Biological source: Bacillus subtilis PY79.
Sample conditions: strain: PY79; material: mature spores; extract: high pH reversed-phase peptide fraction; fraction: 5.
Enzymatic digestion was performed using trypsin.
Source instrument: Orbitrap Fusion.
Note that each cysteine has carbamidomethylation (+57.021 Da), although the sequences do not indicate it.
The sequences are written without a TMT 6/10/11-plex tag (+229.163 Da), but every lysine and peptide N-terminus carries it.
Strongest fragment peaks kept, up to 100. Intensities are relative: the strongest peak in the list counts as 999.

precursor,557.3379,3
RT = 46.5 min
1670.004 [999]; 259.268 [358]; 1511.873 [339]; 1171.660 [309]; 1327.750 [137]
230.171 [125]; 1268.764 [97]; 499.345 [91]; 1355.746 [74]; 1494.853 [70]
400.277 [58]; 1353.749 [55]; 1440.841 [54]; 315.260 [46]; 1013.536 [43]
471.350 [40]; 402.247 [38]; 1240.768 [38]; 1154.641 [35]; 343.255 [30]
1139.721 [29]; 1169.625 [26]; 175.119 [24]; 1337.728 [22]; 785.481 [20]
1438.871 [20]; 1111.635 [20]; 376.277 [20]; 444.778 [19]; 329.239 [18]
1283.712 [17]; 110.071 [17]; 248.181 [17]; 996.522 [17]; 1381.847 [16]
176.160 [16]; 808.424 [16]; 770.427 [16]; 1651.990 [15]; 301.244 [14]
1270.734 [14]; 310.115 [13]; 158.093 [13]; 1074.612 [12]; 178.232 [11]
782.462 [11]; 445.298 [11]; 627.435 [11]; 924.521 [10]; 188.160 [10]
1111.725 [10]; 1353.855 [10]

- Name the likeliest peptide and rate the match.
  1. IGVPGEKELGGR: 99%

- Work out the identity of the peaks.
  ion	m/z
y1 +R	175.119
y4 +LGG	402.247
y6++ +KE	444.778
y8 +GE	1074.612
y9 +P	1171.660
y10 +V	1270.734
y11 +G	1327.750
b1 +I	343.255
b2 +G	400.277
b3 +V	499.345
b6 +PGE	782.462
b7 +K	1139.721
b8 +E	1268.764
b9 +L	1381.847
b10 +G	1438.871
y1-NH3	158.093
y9-NH3	1154.641
a1	315.260
a3	471.350
a7	1111.725
a8	1240.768
a9	1353.855
p	1670.004
internal PGEKE	770.427
tag ion	230.171